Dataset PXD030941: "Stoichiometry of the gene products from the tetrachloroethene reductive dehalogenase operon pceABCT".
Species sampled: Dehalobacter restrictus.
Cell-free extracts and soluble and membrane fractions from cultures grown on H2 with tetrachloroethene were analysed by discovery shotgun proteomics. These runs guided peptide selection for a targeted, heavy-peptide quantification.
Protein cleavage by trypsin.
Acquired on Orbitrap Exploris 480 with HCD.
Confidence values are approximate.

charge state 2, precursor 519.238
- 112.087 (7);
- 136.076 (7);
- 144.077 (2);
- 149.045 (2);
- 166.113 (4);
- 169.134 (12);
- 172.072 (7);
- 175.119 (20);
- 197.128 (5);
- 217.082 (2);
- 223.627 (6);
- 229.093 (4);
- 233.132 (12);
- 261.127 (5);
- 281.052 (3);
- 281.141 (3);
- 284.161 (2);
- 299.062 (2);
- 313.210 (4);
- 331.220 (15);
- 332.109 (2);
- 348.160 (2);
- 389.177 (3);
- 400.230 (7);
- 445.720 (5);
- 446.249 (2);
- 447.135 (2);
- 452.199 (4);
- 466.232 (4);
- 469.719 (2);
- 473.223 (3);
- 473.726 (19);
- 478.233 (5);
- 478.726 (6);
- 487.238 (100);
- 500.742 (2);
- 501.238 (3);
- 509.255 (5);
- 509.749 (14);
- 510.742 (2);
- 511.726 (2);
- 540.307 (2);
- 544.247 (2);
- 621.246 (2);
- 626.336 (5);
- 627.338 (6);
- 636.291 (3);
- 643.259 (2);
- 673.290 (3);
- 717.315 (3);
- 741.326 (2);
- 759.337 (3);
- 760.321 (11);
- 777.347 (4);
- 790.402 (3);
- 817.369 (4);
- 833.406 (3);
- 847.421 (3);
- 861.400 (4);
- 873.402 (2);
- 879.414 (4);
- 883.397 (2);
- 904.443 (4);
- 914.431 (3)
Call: M[Oxidation]LSEDDRR, confident
Molecular formula: C39H68N14O17S
Organism: Dehalobacter restrictus
Neutral mass: 1036.461 Da
Explained peaks:
- 175.119: y(1)
- 331.220: y(2)
- 446.249: y(3)
- 281.141: y(4)++
- 777.347: y(6)
- 389.177: y(6)++
- 445.720: y(7)++
- 261.127: b(2)
- 348.160: b(3)
- 313.210: y(2)-H2O
- 544.247: y(4)-NH3
- 673.290: y(5)-NH3
- 759.337: y(6)-H2O
- 760.321: y(6)-NH3
- 873.402: y(7)-NH3
- 197.128: b(2)-CH4SO
- 284.161: b(3)-CH4SO
- 643.259: b(6)-CH4SO
- 233.132: a(2)
- 487.238: precursor-CH4SO++
- 332.109: int(SED)
- 447.135: int(SEDD)
- 112.087: imm(R-NH3)